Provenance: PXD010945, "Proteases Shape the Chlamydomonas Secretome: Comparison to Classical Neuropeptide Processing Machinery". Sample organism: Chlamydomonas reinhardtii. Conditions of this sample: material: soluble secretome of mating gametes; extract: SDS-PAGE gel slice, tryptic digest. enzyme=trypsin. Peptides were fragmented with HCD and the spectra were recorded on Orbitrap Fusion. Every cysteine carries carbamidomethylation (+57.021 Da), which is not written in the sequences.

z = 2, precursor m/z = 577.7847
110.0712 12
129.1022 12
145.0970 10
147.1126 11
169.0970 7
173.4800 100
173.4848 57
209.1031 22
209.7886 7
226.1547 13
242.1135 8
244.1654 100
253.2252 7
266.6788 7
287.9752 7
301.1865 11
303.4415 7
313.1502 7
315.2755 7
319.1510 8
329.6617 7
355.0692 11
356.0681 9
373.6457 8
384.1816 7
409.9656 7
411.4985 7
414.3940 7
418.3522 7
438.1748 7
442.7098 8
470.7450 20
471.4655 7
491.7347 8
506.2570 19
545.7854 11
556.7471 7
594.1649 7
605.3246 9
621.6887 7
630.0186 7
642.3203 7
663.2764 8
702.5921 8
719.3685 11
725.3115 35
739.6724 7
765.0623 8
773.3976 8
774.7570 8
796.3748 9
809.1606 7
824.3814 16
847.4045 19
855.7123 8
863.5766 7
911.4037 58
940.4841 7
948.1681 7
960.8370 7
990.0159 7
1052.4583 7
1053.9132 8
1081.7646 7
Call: HAQAM(ox)QLDPK, very likely
Mods: oxidation on M5
Molecular formula: C48H79N15O16S
Precursor mass error: -0.1 ppm
Share of listed intensity explained: 31%
Backbone bonds with an ion: 4 of 9
Protein: Methyltransferase small domain-containing protein (CHLRE_13g578012v5, A0A2K3D051)
Organism: Chlamydomonas reinhardtii
Measured neutral mass: 1153.555 Da
Order taken from the database: H1-A2, Q3-L7
Fragment matches: imm. H = 110.0712 | y1-H2O = 129.1022 | y1 = 147.1126 | b2 = 209.1031 | y2-H2O = 226.1547 | y2 = 244.1654 | b3-H2O = 319.1510 | p-CH4SO(2+) = 545.7854 | b7 = 796.3748 | b8-CH4SO = 847.4045 | b8 = 911.4037